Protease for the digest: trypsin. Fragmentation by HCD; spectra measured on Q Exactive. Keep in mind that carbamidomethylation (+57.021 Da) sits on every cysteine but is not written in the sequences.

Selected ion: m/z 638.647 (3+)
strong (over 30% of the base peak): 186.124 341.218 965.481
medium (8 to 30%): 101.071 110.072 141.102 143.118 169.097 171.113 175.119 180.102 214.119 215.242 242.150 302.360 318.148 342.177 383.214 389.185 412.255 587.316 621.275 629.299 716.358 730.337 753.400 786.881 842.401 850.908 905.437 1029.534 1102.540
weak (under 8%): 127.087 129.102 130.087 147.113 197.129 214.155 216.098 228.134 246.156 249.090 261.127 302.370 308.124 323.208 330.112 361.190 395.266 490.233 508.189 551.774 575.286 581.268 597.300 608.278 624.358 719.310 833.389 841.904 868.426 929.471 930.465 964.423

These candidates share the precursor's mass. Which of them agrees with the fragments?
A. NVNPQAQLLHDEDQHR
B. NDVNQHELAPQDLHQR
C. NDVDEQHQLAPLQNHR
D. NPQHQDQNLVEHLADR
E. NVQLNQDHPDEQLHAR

The answer is E, NVQLNQDHPDEQLHAR.

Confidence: very strong, 99%
Interpreted peaks:
  341.22 VQL internal
  186.12 a2
  965.48 y8
  842.40 y14-NH3²⁺
  214.12 b2
  1102.54 y9
  786.88 y13²⁺
  101.07 immonium Q
  110.07 immonium H
  753.40 y6
  730.34 y12²⁺
  175.12 y1
  850.91 y14²⁺
  342.18 b3
  383.21 y3
  841.90 y14-H2O²⁺
  868.43 y7
  551.77 y9²⁺
  246.16 y2
  581.27 b10²⁺
  624.36 y5